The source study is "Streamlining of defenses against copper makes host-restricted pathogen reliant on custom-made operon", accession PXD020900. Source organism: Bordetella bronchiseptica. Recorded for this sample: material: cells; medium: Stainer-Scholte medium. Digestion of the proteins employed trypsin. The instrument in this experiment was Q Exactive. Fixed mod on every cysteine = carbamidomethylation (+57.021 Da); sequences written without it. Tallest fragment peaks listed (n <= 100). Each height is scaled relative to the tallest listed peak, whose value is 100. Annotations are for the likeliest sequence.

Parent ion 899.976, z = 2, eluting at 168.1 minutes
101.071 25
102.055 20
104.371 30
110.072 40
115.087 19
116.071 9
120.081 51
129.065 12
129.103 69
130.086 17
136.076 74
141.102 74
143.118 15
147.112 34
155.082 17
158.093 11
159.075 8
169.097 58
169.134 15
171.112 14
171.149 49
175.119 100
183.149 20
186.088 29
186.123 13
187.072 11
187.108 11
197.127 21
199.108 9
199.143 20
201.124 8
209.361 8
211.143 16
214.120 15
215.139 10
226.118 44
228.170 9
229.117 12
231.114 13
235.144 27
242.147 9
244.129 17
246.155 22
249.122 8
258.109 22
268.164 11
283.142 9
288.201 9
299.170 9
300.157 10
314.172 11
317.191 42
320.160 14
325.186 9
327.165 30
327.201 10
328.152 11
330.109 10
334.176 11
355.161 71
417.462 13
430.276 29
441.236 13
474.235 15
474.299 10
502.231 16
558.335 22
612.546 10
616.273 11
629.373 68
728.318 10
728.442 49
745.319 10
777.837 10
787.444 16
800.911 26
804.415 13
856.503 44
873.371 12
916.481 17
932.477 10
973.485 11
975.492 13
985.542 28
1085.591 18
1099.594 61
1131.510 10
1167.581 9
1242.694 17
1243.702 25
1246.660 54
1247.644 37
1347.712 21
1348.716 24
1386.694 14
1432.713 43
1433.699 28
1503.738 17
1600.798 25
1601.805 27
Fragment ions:
175.12: y1 +R
246.16: y2 +A
317.19: y3 +A
430.28: y4 +I
558.34: y5 +Q
629.37: y6 +A
728.44: y7 +V
856.50: y8 +Q
985.54: y9 +E
1099.59: y10 +N
1246.66: y11 +F
1432.71: y13 +GE
1503.74: y14 +A
1600.80: y15 +P
800.91: y15(2+)
199.14: b2 +VV
158.09: y1-NH3
171.15: a2
226.12: internal PAG
258.11: internal AGE
268.16: internal VPA
299.17: internal QVA
325.19: internal VPAG
355.16: internal PAGE
502.23: internal PAGEF
616.27: internal PAGEFN
101.07: Imm-Q
102.06: Imm-E
120.08: Imm-F
1601.81: y15 isotope
Potential peptides:
1) VVPAGEFNEQVAQIAAR (99%)
Mods: none | Formula: C79H127N23O25 | Calculated monoisotopic mass: 1797.9373 Da | Share of listed intensity explained: 44% | Taxon: Bordetella bronchiseptica